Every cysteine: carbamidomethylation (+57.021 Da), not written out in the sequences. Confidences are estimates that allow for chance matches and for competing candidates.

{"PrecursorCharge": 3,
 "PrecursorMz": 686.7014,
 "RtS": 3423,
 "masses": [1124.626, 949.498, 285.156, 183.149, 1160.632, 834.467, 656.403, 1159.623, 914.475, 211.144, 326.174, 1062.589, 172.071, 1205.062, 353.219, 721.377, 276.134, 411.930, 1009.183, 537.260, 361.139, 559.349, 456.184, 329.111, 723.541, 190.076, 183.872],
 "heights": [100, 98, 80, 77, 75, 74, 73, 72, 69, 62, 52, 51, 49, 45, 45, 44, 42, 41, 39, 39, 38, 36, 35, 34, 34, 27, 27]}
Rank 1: GNLIFQNFPIEEPLLEGK, 0.90
Modified residues: none; Molecular formula: C96H148N22O28; Calculated monoisotopic mass: 2057.0833 Da; Precursor error: -0.5 ppm; Intensity explained: 28%; Bond coverage: 6 of 17; From protein: V-type proton ATPase subunit a, Golgi isoform (STV1, P37296); Residues: 262-279; Measured neutral mass: 2057.082 Da; Order not fixed by the main ion series: G1-N2, I4-F8, P9-I10, L14-K18
Peaks accounted for: 172.071 (b2), 285.156 (b3), 559.349 (y5), 656.403 (y6), 914.475 (y8), 1124.626 (y10)

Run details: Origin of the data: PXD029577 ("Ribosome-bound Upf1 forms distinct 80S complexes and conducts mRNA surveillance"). Source species: Saccharomyces cerevisiae. Recorded for this sample: method: Orbitrap Fusion Lumos, C-terminal FLAG tag dataset. enzyme=trypsin.